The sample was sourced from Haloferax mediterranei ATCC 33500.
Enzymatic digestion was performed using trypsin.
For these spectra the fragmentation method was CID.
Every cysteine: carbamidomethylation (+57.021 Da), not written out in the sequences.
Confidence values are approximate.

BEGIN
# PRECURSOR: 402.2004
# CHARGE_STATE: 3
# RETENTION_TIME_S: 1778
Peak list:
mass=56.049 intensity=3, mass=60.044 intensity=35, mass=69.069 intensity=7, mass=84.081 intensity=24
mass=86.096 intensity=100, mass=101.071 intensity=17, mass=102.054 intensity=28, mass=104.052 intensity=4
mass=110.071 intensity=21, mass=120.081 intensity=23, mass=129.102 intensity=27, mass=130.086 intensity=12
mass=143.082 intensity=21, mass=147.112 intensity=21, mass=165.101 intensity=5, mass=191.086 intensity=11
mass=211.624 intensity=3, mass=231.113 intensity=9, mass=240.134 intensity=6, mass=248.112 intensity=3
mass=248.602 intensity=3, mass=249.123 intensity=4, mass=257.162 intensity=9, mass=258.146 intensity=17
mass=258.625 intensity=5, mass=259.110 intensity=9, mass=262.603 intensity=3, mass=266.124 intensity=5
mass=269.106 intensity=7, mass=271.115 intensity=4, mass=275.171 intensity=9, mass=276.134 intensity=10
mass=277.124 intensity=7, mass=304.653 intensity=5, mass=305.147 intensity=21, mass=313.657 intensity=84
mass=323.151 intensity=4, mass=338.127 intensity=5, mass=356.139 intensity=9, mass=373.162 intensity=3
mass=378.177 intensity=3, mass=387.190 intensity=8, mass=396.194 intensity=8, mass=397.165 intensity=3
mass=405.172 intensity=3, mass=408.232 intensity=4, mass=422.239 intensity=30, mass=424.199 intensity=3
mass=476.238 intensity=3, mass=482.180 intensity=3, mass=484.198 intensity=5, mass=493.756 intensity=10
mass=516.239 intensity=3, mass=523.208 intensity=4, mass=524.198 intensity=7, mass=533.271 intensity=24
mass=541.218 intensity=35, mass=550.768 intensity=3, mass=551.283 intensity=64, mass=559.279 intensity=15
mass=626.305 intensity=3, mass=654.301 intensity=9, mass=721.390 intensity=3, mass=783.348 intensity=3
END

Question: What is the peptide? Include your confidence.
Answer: SMHQGIEFQK (99%)

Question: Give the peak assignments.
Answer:
  86.096 imm L/I
  551.283 y(4)
  60.044 a(1)
  541.218 b(5)
  422.239 y(3)
  102.054 imm E
  129.102 y(1)-H2O
  84.081 imm K-NH3
  533.271 y(4)-H2O
  120.081 imm F
  110.071 imm H
  147.112 y(1)
  101.071 imm Q
  258.146 y(2)-NH3
  559.279 y(9)^2
  130.086 y(1)-NH3
  191.086 a(2)
  493.756 y(8)^2
  276.134 internal-FQ
  654.301 b(6)
  275.171 y(2)
  257.162 y(2)-H2O
  356.139 b(3)
  396.194 precursor-H2O^3
  269.106 internal-MH
  524.198 b(5)-NH3
  484.198 b(4)
  338.127 b(3)-H2O
  266.124 internal-HQ
  104.052 imm M
  523.208 b(5)-H2O
  271.115 b(5)^2
  783.348 b(7)
  721.390 y(6)
  262.603 b(5)-NH3^2
  211.624 y(3)^2
  550.768 y(9)-NH3^2
  397.165 internal-MHQ
  626.305 a(6)

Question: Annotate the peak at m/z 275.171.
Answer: m/z 275.171 is due to y(2), that is, the last 2 residues (QK), charge 1+.

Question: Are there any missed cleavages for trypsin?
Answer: No site was missed.

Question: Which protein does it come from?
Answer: PHA granule-associated protein PhaP (phaP, I3R9Z2), residues 25 to 34.

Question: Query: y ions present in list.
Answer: y1, y2, y3, y4, y6, y8 and y9.